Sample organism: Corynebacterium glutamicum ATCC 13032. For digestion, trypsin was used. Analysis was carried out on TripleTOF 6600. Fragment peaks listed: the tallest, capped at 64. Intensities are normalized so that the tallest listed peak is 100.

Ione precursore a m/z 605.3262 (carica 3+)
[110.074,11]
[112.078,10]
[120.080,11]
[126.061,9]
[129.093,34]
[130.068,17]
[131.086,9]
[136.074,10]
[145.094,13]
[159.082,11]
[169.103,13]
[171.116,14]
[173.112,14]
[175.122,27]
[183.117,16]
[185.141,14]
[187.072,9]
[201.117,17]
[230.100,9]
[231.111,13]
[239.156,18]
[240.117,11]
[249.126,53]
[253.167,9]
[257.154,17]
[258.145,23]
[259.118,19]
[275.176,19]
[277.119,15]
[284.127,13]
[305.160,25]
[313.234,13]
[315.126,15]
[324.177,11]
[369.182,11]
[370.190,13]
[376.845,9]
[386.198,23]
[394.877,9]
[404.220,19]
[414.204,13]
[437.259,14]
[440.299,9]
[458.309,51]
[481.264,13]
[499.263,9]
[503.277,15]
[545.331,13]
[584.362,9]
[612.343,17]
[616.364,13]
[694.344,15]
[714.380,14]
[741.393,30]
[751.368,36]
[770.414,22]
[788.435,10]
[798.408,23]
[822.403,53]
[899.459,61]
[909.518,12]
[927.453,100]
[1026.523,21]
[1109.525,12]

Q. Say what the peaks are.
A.
ion	m/z
b8	927.453
a8	899.459
b6	741.393
y3-H2O	386.198
y2-NH3	258.145
b7	798.408
b14++	770.414
b9	1026.523
y2	275.176
y3	404.220
b5	612.343
y4	503.277
y5	616.364
int(VRNE)	499.263

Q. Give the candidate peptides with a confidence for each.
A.
#1 IVRNEEGEVTAIVEQK [very high, 99%]

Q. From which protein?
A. Bifunctional protein GlmU (glmU, Q8NRU8), residues 153 to 168.